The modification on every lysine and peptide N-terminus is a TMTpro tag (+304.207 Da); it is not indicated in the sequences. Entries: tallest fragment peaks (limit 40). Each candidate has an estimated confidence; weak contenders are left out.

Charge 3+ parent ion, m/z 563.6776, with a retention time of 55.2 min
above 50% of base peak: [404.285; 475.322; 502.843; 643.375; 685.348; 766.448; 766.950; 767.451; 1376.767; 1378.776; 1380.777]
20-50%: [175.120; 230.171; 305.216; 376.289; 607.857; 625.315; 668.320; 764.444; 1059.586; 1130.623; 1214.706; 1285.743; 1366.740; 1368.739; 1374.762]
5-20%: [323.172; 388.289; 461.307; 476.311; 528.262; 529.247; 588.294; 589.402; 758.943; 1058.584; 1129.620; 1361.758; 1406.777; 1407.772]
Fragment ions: y1+ (175.12), tag ion (305.22), PPQ internal (323.17), a1+ (376.29), b1+ (404.29), b2+ (475.32), b4++ (502.84), y5+ (588.29), y8++ (607.86), y9++ (643.38), y6-NH3+ (668.32), y6+ (685.35), y8+ (1214.71), y9+ (1285.74)
Match: VAPKPPQMGR - very strong
PTMs: only the fixed ones
Elemental formula: C63[13C]14H131N17[15N]4O18S
Calculated mass: 1688.0053 Da
Matched intensity: 41%
Bond coverage: 5 of 9
Observed mass: 1688.011 Da
Order not shown by the fragments: P3-K4, P6-G9

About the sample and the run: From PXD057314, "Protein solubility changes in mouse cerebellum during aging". This one is from Mus musculus. The sample: run type: fraction series; material: cerebellum; fraction: 20. The sample was digested using trypsin. The instrument in this experiment was Orbitrap Exploris 480; ions were fragmented by HCD.